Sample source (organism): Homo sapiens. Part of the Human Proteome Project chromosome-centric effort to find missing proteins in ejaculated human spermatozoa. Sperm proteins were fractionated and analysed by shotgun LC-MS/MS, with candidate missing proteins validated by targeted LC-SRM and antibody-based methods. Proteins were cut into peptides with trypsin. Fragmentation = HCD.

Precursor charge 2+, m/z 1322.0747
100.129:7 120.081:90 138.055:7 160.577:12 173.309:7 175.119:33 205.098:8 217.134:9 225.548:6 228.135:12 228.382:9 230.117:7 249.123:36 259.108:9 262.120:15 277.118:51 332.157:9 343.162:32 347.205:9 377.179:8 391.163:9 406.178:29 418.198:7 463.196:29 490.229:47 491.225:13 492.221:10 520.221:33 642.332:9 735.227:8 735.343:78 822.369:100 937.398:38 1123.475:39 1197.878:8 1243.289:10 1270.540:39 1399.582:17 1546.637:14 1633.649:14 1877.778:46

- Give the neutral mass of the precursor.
  A neutral mass of 2642.135 Da follows from (m/z − 1.00728) × 2.

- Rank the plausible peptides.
  #1 EFFGGLDPFSFEFWDSPFNSDR - 99%

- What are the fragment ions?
  120.081: immonium F
175.119: y1
205.098: int. FG
228.135: int. GGL
249.123: a2
259.108: b2-H2O
262.120: int. FN
277.118: b2
332.157: int. PFS
343.162: int. GGLD
377.179: y3
406.178: b3-H2O
463.196: b4-H2O
491.225: y4
520.221: b5-H2O
735.343: y6
822.369: y7
937.398: y8
1123.475: y9
1270.540: y10
1399.582: y11
1546.637: y12
1877.778: y15

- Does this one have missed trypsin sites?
  None present.

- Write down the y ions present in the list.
  y1, y3, y4, y6, y7, y8, y9, y10, y11, y12 and y15.

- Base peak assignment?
  m/z 822.369: y7, the last 7 residues (SPFNSDR), charge 1+.